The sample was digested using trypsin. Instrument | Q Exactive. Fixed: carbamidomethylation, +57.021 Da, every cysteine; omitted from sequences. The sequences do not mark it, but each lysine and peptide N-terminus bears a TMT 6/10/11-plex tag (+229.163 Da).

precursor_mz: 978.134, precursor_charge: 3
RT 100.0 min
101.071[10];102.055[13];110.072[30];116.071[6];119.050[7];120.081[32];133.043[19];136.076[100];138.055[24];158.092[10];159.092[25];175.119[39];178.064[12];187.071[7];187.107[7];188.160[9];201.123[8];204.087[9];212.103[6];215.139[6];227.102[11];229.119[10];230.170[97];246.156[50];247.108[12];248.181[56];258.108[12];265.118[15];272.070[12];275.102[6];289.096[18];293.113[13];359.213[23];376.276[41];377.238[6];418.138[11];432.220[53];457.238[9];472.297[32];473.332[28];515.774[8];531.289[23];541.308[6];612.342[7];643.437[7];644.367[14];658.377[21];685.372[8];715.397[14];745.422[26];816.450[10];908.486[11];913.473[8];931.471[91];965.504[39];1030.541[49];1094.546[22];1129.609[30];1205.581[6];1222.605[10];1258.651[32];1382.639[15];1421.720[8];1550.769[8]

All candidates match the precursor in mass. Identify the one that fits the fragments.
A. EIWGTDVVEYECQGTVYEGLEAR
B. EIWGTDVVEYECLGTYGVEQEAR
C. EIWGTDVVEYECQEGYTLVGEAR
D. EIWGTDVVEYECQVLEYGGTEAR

C, sequence EIWGTDVVEYECQEGYTLVGEAR. Compare the matched b and y ions: 16 for A, 15 for B, 22 for C and 16 for D.

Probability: 99%
Assigned peaks: 101.071 [immonium Q]; 102.055 [immonium E]; 133.043 [immonium C(cam)]; 136.076 [immonium Y]; 158.092 [y(1)-NH3]; 159.092 [immonium W]; 175.119 [y(1)]; 187.071 [internal EG]; 201.123 [internal VE-CO]; 215.139 [internal TL]; 229.119 [internal VE]; 230.170 [whole tag]; 246.156 [y(2)]; 247.108 [internal YT-H2O]; 258.108 [internal QE]; 265.118 [internal YT]; 275.102 [internal EY-H2O]; 289.096 [internal CQ]; 293.113 [internal EY]; 359.213 [b(1)]; 418.138 [internal ECQ]; 432.220 [y(4)]; 472.297 [b(2)]; 531.289 [y(5)]; 644.367 [y(6)]; 658.377 [b(3)]; 715.397 [b(4)]; 745.422 [y(7)]; 816.450 [b(5)]; 908.486 [y(8)]; 931.471 [b(6)]; 965.504 [y(9)]; 1030.541 [b(7)]; 1094.546 [y(10)]; 1129.609 [b(8)]; 1205.581 [y(11)-NH3]; 1222.605 [y(11)]; 1258.651 [b(9)]; 1382.639 [y(12)]; 1421.720 [b(10)]; 1550.769 [b(11)]